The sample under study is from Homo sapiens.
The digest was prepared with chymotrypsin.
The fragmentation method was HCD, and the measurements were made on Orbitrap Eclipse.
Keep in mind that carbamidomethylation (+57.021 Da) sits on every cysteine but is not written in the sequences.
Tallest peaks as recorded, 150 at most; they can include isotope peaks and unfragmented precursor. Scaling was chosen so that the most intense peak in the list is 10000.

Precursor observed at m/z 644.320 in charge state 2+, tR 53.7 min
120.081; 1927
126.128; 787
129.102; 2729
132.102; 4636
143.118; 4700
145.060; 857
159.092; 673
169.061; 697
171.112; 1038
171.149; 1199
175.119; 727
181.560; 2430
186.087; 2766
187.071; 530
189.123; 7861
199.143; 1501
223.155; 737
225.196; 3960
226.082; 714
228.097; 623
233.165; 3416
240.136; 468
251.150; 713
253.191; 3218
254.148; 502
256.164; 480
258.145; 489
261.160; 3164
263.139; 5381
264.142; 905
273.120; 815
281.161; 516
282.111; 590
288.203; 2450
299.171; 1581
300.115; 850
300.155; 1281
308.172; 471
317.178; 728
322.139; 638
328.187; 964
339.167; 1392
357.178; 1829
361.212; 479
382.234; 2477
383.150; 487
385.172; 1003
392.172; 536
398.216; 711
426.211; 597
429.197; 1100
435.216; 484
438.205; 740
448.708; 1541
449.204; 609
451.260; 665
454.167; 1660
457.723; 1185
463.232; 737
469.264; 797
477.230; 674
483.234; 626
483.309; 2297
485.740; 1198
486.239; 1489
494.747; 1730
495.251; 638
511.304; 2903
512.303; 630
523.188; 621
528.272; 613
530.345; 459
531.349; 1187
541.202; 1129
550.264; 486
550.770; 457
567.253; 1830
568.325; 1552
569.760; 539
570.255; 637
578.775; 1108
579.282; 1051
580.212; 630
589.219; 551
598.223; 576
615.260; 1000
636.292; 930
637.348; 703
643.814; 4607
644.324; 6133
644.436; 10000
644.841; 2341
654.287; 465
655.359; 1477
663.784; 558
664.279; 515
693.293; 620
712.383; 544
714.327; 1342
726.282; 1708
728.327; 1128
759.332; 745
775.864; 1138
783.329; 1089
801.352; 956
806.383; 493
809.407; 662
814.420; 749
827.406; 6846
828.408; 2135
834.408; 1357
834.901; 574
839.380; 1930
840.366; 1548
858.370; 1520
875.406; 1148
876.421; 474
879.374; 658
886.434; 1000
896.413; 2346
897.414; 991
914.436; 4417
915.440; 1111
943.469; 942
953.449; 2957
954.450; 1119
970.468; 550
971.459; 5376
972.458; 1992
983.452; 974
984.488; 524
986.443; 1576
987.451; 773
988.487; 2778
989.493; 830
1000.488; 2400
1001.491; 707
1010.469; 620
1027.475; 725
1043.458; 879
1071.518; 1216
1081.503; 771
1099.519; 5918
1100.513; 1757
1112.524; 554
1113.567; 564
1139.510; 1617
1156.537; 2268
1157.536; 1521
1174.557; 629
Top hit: IFLHGSGDSGQGL 99%
Modified residues: none; Formula: C56H86N16O19; Theoretical neutral mass: 1286.6255 Da; Explained intensity: 45%; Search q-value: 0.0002; From protein: Lysophospholipase-like protein 1 (LYPLAL1, Q5VWZ2); Position in protein: 25-37; Species: Homo sapiens; Precursor neutral mass: 1286.625 Da; Residues the ladder does not order: L3-H4
What each peak is:
  120.081 F immonium
  132.102 y1
  145.060 int GS
  171.112 y2-H2O
  186.087 int GQ
  189.123 y2
  223.155 int LH-CO
  233.165 a2
  251.150 int LH
  261.160 b2
  273.120 int SGQ
  299.171 y3-H2O
  300.155 y3-NH3
  308.172 int LHG
  317.178 y3
  328.187 b6^2
  357.178 y4-NH3
  457.723 b9^2
  477.230 b10-H2O^2
  483.309 a4
  486.239 b10^2
  511.304 b4
  512.303 b4+i
  550.264 b11^2
  550.770 b11^2+i
  568.325 b5
  569.760 b12-H2O^2
  570.255 b12-NH3^2
  578.775 b12^2
  579.282 b12^2+i
  637.348 b6-H2O
  644.324 parent^2
  655.359 b6
  712.383 b7
  759.332 y9-H2O
  827.406 b8
  828.408 b8+i
  914.436 b9
  915.440 b9+i
  943.469 a10
  953.449 b10-H2O
  954.450 b10-H2O+i
  971.459 b10
  972.458 b10+i
  1027.475 y11
  1071.518 a11
  1081.503 b11-H2O
  1099.519 b11
  1100.513 b11+i
  1139.510 b12-NH3
  1156.537 b12
  1157.536 b12+i
  1174.557 y12